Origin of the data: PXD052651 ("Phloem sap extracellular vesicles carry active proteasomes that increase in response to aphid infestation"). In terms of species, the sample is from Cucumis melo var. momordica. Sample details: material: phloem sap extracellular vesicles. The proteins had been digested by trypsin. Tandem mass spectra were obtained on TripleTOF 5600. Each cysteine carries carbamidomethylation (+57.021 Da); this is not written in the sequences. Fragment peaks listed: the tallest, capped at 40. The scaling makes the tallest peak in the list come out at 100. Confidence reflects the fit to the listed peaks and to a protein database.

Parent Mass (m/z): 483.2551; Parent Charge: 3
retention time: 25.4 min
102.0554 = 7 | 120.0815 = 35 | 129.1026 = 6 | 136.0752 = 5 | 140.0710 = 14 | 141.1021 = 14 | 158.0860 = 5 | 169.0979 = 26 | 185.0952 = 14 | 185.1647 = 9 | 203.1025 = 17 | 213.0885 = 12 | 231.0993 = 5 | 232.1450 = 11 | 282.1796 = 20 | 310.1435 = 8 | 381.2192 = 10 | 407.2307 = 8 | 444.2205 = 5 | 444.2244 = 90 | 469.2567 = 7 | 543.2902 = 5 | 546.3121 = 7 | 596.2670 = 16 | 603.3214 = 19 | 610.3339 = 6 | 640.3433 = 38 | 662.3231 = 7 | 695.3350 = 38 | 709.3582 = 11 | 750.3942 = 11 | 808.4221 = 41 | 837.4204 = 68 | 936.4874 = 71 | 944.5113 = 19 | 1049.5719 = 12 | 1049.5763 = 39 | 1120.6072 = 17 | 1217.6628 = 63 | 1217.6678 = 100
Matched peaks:
* 603.32 = y5
* 750.39 = y6
* 837.42 = y7
* 936.49 = y8
* 1049.57 = y9
* 1120.61 = y10
* 1217.66 = y11
* 231.10 = b2
* 213.09 = b2-H2O
* 310.14 = b3-H2O
* 102.06 = a1
* 203.10 = a2
* 282.18 = int(PAI)
* 120.08 = immonium F
Putative peptide: ETPAIVSFGDKQR
Match confidence: 99%
Formula: C63H102N18O21 | Precursor mass error: -2.2 ppm | Bond coverage: 7 of 12 | Organism: Cucumis melo | Stretches of unproven order: E1-T2, G9-R13